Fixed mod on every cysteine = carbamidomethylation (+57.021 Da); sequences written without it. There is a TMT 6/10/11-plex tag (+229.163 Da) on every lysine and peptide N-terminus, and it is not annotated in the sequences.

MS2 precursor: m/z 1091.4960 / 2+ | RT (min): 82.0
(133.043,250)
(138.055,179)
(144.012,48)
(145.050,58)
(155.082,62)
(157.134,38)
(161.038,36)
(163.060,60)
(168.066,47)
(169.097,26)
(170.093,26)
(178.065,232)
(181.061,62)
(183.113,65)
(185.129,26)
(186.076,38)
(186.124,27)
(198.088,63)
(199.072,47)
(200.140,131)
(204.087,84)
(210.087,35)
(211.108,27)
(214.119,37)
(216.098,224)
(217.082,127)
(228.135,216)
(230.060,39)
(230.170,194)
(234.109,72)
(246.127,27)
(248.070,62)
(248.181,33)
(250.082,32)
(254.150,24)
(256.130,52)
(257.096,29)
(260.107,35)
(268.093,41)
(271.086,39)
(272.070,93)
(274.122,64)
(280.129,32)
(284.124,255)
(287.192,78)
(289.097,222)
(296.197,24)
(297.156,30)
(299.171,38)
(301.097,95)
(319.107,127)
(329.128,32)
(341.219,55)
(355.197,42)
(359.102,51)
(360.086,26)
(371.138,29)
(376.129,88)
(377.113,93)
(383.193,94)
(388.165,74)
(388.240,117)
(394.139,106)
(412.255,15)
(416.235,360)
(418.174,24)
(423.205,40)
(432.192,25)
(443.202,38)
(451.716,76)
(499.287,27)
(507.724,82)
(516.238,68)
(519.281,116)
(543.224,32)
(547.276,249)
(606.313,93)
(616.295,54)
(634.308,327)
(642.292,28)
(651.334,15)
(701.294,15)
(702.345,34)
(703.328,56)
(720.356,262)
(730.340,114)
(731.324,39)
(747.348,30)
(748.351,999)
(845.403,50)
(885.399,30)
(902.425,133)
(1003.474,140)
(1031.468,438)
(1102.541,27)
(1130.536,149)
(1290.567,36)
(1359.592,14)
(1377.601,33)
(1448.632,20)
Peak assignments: y2 = 234.109, y3 = 394.139, b1 = 287.192, b2 = 416.235, b3 = 547.276, b4 = 634.308, b5 = 748.351, b6 = 845.403, b7 = 902.425, b8 = 1031.468, b9 = 1130.536, b10 = 1290.567, b11 = 1377.601, b12 = 1448.632, y2-H2O = 216.098, y2-NH3 = 217.082, y3-H2O = 376.129, y3-NH3 = 377.113, b4-H2O = 616.295, b5-H2O = 730.340, b5-NH3 = 731.324, b7-NH3 = 885.399, b11-H2O = 1359.592, a2 = 388.240, a3 = 519.281, a4 = 606.313, a5 = 720.356, a8 = 1003.474, a9 = 1102.541, internal PG = 155.082, internal AL-CO = 157.134, internal AL = 185.129, internal LN-CO = 200.140, internal LN = 228.135, internal CS-H2O = 230.060, internal LC-CO = 246.127, internal CS = 248.070, internal VC = 260.107, internal LC = 274.122, internal PGE = 284.124, internal CQ = 289.097, internal ALN = 299.171, internal CSA-H2O = 301.097, internal CSA = 319.107, internal LNL = 341.219, internal PGEV = 383.193, internal NLC = 388.165, internal ALNL = 412.255, internal VCSA = 418.174, internal CSAL = 432.192, internal PGEVC = 543.224, C(cam) immonium = 133.043, cleaved tag = 230.170
Possible identities: {"GEMSNPGEVCSALNLCQS": "99%"}
Modifications: only the fixed ones | Formula: C84[13C]4H145N24[15N]O33S3 | Calculated mass: 2180.9703 Da | Matched intensity: 75% | Cleavages seen: 14 of 17 | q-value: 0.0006 | Protein match: Prosaposin (Psap, Q61207) | Residues: 123-140 | Species: Mus musculus | Precursor neutral mass: 2180.977 Da

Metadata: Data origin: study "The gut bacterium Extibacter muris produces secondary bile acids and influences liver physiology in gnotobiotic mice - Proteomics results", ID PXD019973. Organism of origin: Mus musculus. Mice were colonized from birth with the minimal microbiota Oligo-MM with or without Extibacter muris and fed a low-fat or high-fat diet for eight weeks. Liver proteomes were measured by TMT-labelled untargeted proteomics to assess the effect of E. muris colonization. Sample details: material: liver. For digestion, trypsin was used. Source instrument: Q Exactive HF.